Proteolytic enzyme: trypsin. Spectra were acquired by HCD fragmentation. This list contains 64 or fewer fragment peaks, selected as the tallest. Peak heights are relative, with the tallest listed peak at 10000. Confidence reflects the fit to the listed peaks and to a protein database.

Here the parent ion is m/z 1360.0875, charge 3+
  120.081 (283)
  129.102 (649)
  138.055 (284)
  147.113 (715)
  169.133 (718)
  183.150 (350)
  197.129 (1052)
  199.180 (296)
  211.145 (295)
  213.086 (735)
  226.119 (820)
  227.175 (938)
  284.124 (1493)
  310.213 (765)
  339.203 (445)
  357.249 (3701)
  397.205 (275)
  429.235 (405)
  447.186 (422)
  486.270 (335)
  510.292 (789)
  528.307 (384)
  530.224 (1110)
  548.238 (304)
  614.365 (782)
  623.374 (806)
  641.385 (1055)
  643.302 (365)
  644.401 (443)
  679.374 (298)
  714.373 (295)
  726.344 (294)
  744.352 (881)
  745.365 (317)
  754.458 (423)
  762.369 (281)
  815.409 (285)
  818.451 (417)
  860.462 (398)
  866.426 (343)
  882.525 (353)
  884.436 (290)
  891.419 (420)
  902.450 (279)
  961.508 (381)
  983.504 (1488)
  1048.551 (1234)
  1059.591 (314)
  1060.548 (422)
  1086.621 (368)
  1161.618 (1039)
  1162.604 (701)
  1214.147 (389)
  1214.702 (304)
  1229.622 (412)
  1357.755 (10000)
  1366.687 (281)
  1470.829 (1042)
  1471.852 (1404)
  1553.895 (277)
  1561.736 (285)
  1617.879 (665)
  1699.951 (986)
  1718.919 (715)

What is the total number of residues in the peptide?
It has 37 residues.

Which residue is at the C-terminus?
Lysine (K)

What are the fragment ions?
- 147.113: y1 +K
- 357.249: y3 +PL
- 644.401: y6 +TSV
- 860.462: y8 +SE
- 961.508: y9 +T
- 1048.551: y10 +S
- 1161.618: y11 +I
- 1357.755: y13 +PV
- 679.374: y13(2+)
- 1470.829: y14 +I
- 1617.879: y15 +F
- 1718.919: y16 +T
- 227.175: b2 +LL
- 528.307: b5 +VDS
- 641.385: b6 +I
- 754.458: b7 +L
- 882.525: b8 +Q
- 1086.621: b10 +GF
- 1214.702: b11 +K
- 1699.951: b15
- 129.102: y1-H2O
- 510.292: b5-H2O
- 623.374: b6-H2O
- 199.180: a2
- 169.133: int PV-CO
- 197.129: int PV
- 213.086: int PD
- 226.119: int PQ
- 284.124: int PDA
- 310.213: int IPV
- 339.203: int PQI
- 429.235: int DSIL
- 447.186: int PDAY
- 486.270: int PQIF
- 120.081: imm. F

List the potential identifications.
#1 LLVDSILQGFKPQIFPDAYTLTFIPVISTSETSVPLK [0.99]

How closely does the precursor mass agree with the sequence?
+1.9 ppm, based on a calculated m/z of 1360.0849.

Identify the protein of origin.
Schlafen-like protein 1 (SLFNL1, Q499Z3), residues 283 to 319.

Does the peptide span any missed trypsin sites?
None present.

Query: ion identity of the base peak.
That's y13 at m/z 1357.755, in other words the last 13 residues (PVISTSETSVPLK), charge 1+.